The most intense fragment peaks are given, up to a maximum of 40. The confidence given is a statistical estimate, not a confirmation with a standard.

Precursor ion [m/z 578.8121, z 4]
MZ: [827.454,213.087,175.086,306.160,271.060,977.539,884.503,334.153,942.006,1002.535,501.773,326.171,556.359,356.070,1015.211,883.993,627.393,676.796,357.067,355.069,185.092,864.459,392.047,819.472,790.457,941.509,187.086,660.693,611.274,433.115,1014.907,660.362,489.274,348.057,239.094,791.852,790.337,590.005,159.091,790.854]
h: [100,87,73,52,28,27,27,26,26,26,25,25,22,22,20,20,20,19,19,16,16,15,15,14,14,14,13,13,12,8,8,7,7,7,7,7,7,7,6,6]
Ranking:
1. FWPDLPADRLVPDYAGVRPK: 0.90
Mods: none | Molecular formula: C109H162N28O28 | Theoretical neutral mass: 2311.2113 Da | Matched intensity: 45% | Bond coverage: 8 of 19 | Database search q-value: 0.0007 | Protein: Aminobutyraldehyde dehydrogenase (CCNA_03278, A0A0H3CB81) | Position in protein: 300-319 | Species: Caulobacter vibrioides | Order not shown by the fragments: F1-W2, P6-V11, P12-D13, G16-K20
Explained peaks:
| m/z | ion |
|---|---|
| 827.454 | y15++ |
| 306.160 | a2 |
| 334.153 | b2 |
| 942.006 | y17++ isotope |
| 1002.535 | y9 |
| 501.773 | y9++ |
| 326.171 | int. PDL |
| 556.359 | y5 |
| 883.993 | y16++ |
| 627.393 | y6 |
| 790.457 | y7 |
| 941.509 | y17++ |
| 660.693 | y18+++ isotope |
| 660.362 | y18+++ |
| 159.091 | W immonium |

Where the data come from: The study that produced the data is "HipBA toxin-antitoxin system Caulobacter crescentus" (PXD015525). The sample material stems from Caulobacter vibrioides NA1000. The study examines three hipBA toxin-antitoxin modules in Caulobacter crescentus and their role in antibiotic persistence and phosphorylation of aminoacyl-tRNA synthetases. These runs are an initial phosphoproteome of unstressed wild-type NA1000 in exponential growth, analysed as strong cation exchange fractions enriched for phosphopeptides. Sample details: strain: NA1000; material: cells; genotype: wild type; time: exponential phase; medium: PYE; extract: SCX fraction, IMAC phosphopeptide enrichment. Digested with trypsin. Mass spectrometer: Q Exactive. Fragmentation method: HCD.